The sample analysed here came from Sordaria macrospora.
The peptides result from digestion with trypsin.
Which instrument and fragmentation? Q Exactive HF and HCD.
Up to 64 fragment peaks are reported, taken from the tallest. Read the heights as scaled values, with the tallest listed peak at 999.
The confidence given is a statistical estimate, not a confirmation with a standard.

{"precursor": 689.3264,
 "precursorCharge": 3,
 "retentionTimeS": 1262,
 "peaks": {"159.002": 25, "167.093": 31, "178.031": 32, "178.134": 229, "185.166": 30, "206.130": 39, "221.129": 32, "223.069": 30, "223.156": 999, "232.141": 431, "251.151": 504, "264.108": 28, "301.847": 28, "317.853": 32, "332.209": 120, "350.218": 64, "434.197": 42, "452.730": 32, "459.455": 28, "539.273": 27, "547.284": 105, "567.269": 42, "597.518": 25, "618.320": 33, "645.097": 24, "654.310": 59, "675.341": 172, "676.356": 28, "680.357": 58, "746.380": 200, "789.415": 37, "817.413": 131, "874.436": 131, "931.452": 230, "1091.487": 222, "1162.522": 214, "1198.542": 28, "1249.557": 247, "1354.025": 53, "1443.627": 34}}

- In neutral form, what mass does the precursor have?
  2064.957 Da = 3 × (m/z − 1.00728).

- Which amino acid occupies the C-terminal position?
  Arginine (R)

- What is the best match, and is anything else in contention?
  HIVLC[Carbamidomethyl]GHSAC[Carbamidomethyl]GGAAGALSDGR
Probability correct: 99%
Not ruled out: none found

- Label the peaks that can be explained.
  232.14,y2
434.20,y4
547.28,y5
618.32,y6
675.34,y7
746.38,y8
874.44,y10
931.45,y11
1091.49,y12
1162.52,y13
1443.63,y16
251.15,b2
350.22,b3
680.36,b6
817.41,b7
452.73,b8^2+
1249.56,b12
332.21,b3-18
223.16,a2
789.42,a7

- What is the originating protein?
  Carbonic anhydrase (cas1, C1L335), residues 95 to 115.

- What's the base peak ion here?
  It is a2 at m/z 223.156: the first 2 residues (HI), charge 1+, minus CO.

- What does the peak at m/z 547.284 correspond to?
  m/z 547.284 corresponds to y5, i.e. the last 5 residues (LSDGR), charge 1+.